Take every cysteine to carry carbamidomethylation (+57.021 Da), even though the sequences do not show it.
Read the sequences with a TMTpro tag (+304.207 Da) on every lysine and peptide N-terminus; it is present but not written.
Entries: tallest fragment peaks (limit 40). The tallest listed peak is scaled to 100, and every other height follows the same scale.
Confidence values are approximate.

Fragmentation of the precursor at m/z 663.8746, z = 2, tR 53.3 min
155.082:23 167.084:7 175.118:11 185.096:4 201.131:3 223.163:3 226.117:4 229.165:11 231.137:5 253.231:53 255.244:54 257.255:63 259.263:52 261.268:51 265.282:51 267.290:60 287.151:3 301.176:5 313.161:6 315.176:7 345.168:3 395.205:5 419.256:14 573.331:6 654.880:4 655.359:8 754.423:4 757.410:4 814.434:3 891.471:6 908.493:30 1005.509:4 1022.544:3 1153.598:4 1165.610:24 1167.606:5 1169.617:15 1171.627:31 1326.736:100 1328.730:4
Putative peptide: NPGPSGPQLR
Estimated confidence: 90%
Other candidates: none in contention
Monoisotopic mass: 1325.7376 Da
Bonds covered: 5 of 9
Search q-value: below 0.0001
Protein: Syntaxin-12 (Stx12, G3H204)
Measured neutral mass: 1325.735 Da
Interpreted peaks: 175.118 = y1, 419.256 = b1, 573.331 = b3, 655.359 = p-17^2, 754.423 = y7, 757.410 = b5, 814.434 = b6, 891.471 = y9-17, 908.493 = y9, 1326.736 = p

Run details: Sample from Cricetulus griseus. Conditions of this sample: run type: fraction series; strain: CHO-K1 GS; material: cells; extract: tryptic peptides, high pH reversed-phase fraction; fraction: fraction 3. Digestion: trypsin. The peptides were measured on timsTOF Pro.